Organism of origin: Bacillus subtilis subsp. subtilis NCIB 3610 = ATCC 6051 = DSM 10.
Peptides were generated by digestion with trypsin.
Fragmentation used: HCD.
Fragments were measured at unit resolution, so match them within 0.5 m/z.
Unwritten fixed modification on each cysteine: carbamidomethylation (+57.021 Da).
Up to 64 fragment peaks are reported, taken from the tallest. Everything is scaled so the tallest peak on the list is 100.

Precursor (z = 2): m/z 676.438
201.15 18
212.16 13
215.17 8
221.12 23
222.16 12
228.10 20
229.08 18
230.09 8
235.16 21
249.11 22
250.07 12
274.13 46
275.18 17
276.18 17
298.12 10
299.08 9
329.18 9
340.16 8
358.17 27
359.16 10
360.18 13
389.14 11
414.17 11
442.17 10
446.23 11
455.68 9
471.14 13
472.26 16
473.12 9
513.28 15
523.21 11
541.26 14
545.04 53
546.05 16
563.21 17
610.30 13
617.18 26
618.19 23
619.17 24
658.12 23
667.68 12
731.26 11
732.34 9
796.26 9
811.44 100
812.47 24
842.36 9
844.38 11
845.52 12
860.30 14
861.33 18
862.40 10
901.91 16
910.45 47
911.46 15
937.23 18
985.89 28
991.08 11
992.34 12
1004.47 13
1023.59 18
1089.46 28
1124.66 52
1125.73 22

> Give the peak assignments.
228.10 (b2), 274.13 (y2), 329.18 (b3), 414.17 (a4), 442.17 (b4), 472.26 (y4), 513.28 (a5), 523.21 (b5-H2O), 541.26 (b5), 811.44 (y7), 812.47 (y7 isotope), 910.45 (y8), 911.46 (y8 isotope), 1023.59 (y9), 1124.66 (y10), 1125.73 (y10 isotope)

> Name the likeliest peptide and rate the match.
* KVTIVPLEVVVR (99%)

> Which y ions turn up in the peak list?
y2, y4, y7, y8, y9 and y10.

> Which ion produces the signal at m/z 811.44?
m/z 811.44 is identified as y7, representing the last 7 residues (PLEVVVR), charge 1+.

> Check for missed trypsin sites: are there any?
No cut occurred after K1, so the count is 1.

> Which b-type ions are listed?
b2, b3, b4 and b5.